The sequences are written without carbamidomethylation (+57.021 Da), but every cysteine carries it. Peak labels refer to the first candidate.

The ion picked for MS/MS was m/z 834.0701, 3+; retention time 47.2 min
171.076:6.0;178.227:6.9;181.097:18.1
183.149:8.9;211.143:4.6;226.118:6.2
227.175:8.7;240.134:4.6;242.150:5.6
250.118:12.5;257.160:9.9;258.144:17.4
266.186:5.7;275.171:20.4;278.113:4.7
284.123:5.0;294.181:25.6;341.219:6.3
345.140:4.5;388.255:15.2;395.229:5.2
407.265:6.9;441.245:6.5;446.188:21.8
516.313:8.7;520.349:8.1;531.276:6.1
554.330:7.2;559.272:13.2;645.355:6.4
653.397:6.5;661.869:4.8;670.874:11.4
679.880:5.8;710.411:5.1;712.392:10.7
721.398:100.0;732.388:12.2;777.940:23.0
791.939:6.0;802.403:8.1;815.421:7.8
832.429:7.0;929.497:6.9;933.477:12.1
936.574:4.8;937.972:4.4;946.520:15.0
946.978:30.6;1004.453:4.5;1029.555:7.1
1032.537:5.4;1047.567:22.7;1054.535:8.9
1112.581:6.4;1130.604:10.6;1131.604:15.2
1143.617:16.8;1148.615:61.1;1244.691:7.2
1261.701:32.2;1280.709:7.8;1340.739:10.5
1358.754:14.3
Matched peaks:
* 1131.604 = y10
* 1244.691 = y11 +L
* 946.978 = y16^2
* 278.113 = b2 +NY
* 937.972 = y16-18^2
* 250.118 = a2
Possible sequences: {"NYCGLP[+15.9949]GEYWLGNDKISQLTR": 0.35}
Observed mass: 2499.188 Da

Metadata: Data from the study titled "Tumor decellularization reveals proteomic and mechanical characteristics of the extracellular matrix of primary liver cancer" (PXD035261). The sample was prepared from Homo sapiens. Cleaved with trypsin. Precursors were fragmented using HCD; instrument: Orbitrap Fusion Lumos.